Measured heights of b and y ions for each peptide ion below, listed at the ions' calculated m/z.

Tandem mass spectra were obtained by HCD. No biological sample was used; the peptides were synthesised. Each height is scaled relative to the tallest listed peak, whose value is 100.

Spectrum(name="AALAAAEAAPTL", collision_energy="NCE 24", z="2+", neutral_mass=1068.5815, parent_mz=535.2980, mass=np.array([132.102, 143.081, 233.150, 256.166, 327.203, 330.202, 398.240, 401.239, 469.277, 472.277, 598.320, 601.319, 669.357, 672.356, 740.394, 743.393, 814.430, 837.446, 938.494]), intensity=np.array([19, 6, 9, 28, 24, 100, 20, 13, 14, 3, 16, 6, 28, 5, 26, 3, 3, 2, 4]), assignment=["y1", "b2", "y2", "b3", "b4", "y3", "b5", "y4", "b6", "y5", "b7", "y6", "b8", "y7", "b9", "y8", "y9", "b10", "b11"])

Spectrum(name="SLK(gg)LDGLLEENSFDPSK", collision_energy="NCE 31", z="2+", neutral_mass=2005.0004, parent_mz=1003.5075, mass=np.array([147.113, 201.123, 234.145, 331.198, 443.261, 446.225, 556.345, 593.293, 671.372, 680.325, 728.394, 794.368, 841.478, 903.449, 923.411, 954.562, 1052.453, 1083.604, 1165.537, 1212.647, 1278.621, 1335.643, 1450.670, 1563.754]), intensity=np.array([6, 4, 12, 85, 100, 19, 25, 7, 13, 12, 7, 18, 16, 19, 21, 8, 31, 4, 39, 2, 8, 38, 42, 35]), assignment=["y1", "b2", "y2", "y3", "b3", "y4", "b4", "y5", "b5", "y6", "b6", "y7", "b7", "y15^2", "y8", "b8", "y9", "b9", "y10", "b10", "y11", "y12", "y13", "y14"])

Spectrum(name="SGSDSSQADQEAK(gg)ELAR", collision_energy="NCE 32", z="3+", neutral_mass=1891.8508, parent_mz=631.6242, mass=np.array([145.061, 175.119, 232.093, 246.156, 347.120, 359.240, 365.714, 401.233, 434.152, 488.283, 587.297, 622.815, 686.844, 720.279, 730.421, 773.876, 801.458, 831.390, 874.906, 903.417, 930.500, 1058.559, 1173.586, 1244.623]), intensity=np.array([63, 22, 23, 34, 19, 32, 11, 18, 9, 84, 7, 21, 8, 4, 60, 18, 100, 15, 4, 4, 68, 38, 61, 53]), assignment=["b2", "y1", "b3", "y2", "b4", "y3", "y5^2", "y6^2", "b5", "y4", "y9^2", "y10^2", "y11^2", "b8", "y5", "y13^2", "y6", "y14^2", "y15^2", "y16^2", "y7", "y8", "y9", "y10"])

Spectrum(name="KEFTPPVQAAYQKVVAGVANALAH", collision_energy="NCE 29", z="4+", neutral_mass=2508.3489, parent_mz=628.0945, mass=np.array([156.077, 227.114, 258.145, 302.160, 340.198, 348.195, 350.687, 411.235, 464.250, 499.769, 506.261, 525.278, 535.287, 596.315, 603.314, 662.367, 720.902, 744.896, 752.405, 756.420, 785.434, 791.939, 794.430, 799.435, 823.442, 843.964, 855.968, 907.994, 922.510, 927.493, 1021.579]), intensity=np.array([100, 15, 2, 5, 8, 2, 8, 10, 5, 10, 19, 14, 3, 23, 19, 5, 5, 3, 12, 3, 3, 8, 8, 15, 12, 3, 4, 4, 6, 4, 5]), assignment=["y1", "y2", "b2", "b5^2", "y3", "y7^2", "b6^2", "y4", "b8^2", "b9^2", "b4", "y5", "b10^2", "y6", "b5", "b19^3", "y14^2", "b13^2", "y8", "y15^2", "b23^3", "y16^2", "b14^2", "b7", "y9", "b15^2", "y17^2", "b17^2", "y10", "b8", "y11"])

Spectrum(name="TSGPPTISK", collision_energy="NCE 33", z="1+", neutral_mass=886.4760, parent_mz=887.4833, mass=np.array([147.113, 234.145, 246.108, 343.161, 347.229, 440.214, 541.262, 545.329, 642.382, 654.346, 699.404, 741.378, 786.436]), intensity=np.array([3, 7, 9, 11, 14, 7, 23, 26, 100, 27, 59, 6, 17]), assignment=["y1", "y2", "b3", "b4", "y3", "b5", "b6", "y5", "y6", "b7", "y7", "b8", "y8"])

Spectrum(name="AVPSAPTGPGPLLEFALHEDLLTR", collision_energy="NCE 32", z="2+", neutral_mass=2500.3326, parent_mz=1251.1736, mass=np.array([171.113, 175.119, 268.166, 276.167, 355.198, 389.251, 426.235, 502.335, 523.287, 617.362, 624.335, 681.357, 728.893, 746.404, 833.962, 835.431, 862.473, 883.463, 910.999, 939.510, 990.033, 996.547, 1038.560, 1067.584, 1074.078, 1117.594, 1166.121, 1214.653, 1215.655, 1343.695, 1456.779, 1569.864, 1666.916, 1723.938, 1820.990, 1878.012, 1979.060]), intensity=np.array([5, 12, 4, 8, 2, 7, 16, 33, 1, 12, 1, 5, 1, 16, 7, 1, 8, 30, 37, 33, 7, 18, 100, 18, 23, 4, 65, 23, 17, 27, 14, 2, 14, 6, 18, 6, 4]), assignment=["b2", "y1", "b3", "y2", "b4", "y3", "b5", "y4", "b6", "y5", "b7", "b8", "y12^2", "y6", "y14^2", "b10", "y15^2", "y7", "y16^2", "y17^2", "y18^2", "y8", "y19^2", "y9", "y20^2", "y21^2", "y22^2", "y10", "y23^2", "y11", "y12", "y13", "y14", "y15", "y16", "y17", "y18"])

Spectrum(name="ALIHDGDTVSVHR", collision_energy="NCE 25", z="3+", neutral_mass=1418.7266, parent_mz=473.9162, mass=np.array([156.593, 175.119, 185.128, 249.643, 299.177, 312.178, 349.701, 411.246, 412.201, 435.271, 435.725, 493.239, 498.278, 505.251, 550.298, 561.768, 597.347, 618.310, 674.852, 698.394, 722.347, 823.394, 870.443, 922.463, 985.470]), intensity=np.array([2, 6, 11, 20, 6, 14, 8, 15, 7, 2, 1, 8, 100, 4, 3, 41, 11, 32, 1, 1, 15, 46, 2, 6, 5]), assignment=["y2^2", "y1", "b2", "y4^2", "y5^2", "y2", "y6^2", "y3", "b8^2", "b4", "y8^2", "y9^2", "y4", "b10^2", "b5", "y10^2", "y5", "y11^2", "y12^2", "y6", "b7", "b8", "y8", "b9", "y9"])

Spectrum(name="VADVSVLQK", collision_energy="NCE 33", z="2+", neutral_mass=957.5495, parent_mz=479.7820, mass=np.array([147.113, 171.113, 244.166, 275.171, 286.140, 337.216, 385.208, 388.255, 472.240, 487.324, 574.356, 673.424, 788.451, 859.488]), intensity=np.array([17, 67, 5, 35, 55, 1, 2, 56, 9, 18, 67, 35, 100, 68]), assignment=["y1", "b2", "y4^2", "y2", "b3", "y6^2", "b4", "y3", "b5", "y4", "y5", "y6", "y7", "y8"])

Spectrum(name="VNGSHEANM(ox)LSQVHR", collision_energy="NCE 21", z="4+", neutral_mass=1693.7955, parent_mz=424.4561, mass=np.array([175.119, 214.119, 312.178, 313.672, 370.214, 405.180, 411.246, 443.732, 446.551, 475.561, 478.698, 494.569, 495.231, 500.753, 532.583, 539.305, 600.793, 626.337, 669.323, 739.421]), intensity=np.array([4, 7, 6, 6, 4, 2, 9, 2, 4, 3, 4, 54, 17, 2, 100, 13, 3, 20, 3, 5]), assignment=["y1", "b2", "y2", "y5^2", "y6^2", "b8^2", "y3", "y7^2", "y11^3", "y12^3", "b9^2", "y13^3", "b5", "y8^2", "y14^3", "y4", "y10^2", "y5", "y11^2", "y6"])

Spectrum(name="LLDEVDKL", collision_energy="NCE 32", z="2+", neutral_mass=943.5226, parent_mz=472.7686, mass=np.array([132.102, 227.175, 260.197, 342.202, 375.224, 416.227, 471.245, 474.292, 603.335, 718.362, 813.435, 831.446]), intensity=np.array([16, 27, 37, 8, 38, 2, 4, 17, 18, 100, 8, 41]), assignment=["y1", "b2", "y2", "b3", "y3", "y7^2", "b4", "y4", "y5", "y6", "b7", "y7"])